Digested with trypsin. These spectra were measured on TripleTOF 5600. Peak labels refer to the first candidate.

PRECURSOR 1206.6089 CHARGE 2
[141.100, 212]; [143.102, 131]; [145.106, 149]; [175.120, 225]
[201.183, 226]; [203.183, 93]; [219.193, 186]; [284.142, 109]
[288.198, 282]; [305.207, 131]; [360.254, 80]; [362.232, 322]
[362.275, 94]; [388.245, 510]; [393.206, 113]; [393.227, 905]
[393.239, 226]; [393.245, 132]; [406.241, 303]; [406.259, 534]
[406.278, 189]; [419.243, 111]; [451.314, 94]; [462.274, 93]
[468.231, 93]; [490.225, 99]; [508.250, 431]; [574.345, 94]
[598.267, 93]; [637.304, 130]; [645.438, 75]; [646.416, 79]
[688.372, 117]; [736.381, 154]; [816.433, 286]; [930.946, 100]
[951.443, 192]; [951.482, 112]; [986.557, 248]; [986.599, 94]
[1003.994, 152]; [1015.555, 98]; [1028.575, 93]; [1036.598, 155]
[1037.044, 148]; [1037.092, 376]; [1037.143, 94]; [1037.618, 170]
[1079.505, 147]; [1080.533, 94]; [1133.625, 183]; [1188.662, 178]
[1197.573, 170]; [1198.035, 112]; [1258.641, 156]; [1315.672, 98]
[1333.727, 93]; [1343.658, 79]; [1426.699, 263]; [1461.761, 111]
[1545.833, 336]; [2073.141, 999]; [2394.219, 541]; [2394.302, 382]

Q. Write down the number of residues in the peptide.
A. It has 19 residues.

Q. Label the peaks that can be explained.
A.
y3	393.227
b1	406.259
y4	508.250
y12	1426.699
b7	986.557
y1	175.120
y8	951.443
b8	1133.625
y18^2	1003.994
y9	1079.505
y5	637.304
b3	574.345
b10	1333.727

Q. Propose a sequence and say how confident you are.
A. (itraq8)-TPANQGIFSIQSQVEN(deam)AFR - 99%

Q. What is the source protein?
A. aspartate--tRNA ligase (Ahy_A06g030553, A0A445CWQ9), residues 234 to 252 (other genes whose proteins hold it: 1).